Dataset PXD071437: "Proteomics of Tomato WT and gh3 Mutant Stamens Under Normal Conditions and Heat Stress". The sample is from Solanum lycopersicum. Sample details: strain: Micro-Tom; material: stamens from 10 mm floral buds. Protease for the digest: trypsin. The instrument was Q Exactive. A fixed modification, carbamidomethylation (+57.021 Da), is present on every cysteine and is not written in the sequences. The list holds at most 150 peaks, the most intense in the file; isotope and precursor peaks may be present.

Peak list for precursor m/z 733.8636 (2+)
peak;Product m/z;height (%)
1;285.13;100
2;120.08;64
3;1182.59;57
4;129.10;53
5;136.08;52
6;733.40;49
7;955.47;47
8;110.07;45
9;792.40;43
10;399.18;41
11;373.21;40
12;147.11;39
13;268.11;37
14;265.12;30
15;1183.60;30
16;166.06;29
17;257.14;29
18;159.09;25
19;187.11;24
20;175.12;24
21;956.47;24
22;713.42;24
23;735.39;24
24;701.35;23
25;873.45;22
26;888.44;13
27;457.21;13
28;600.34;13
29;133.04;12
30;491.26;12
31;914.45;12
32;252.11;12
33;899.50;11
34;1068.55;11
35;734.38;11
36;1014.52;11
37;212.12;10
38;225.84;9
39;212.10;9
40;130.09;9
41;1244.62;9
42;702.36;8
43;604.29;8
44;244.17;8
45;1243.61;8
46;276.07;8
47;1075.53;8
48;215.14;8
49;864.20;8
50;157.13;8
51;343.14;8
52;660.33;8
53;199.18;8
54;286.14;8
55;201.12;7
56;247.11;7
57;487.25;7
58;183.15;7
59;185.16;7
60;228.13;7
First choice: FHNIYGPFGTWK
How sure: almost certain
PTMs: none; Explained intensity: 55%; Cleavages seen: 7 of 11; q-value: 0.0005; Precursor neutral mass: 1465.713 Da; Order not fixed by the main ion series: G6-F8, G9-W11
Ion assignments:
b(2)	285.13
imm(F)	120.08
y(10)	1182.59
y(1)-H2O	129.10
imm(Y)	136.08
y(8)	955.47
imm(H)	110.07
y(7)	792.40
b(3)	399.18
y(1)	147.11
y(10) iso1	1183.60
a(2)	257.14
imm(W)	159.09
y(8) iso1	956.47
y(4)	491.26
int(HN)	252.11
y(9)	1068.55
y(1)-NH3	130.09
y(11) 2+	660.33
b(2) iso1	286.14
int(NI)	228.13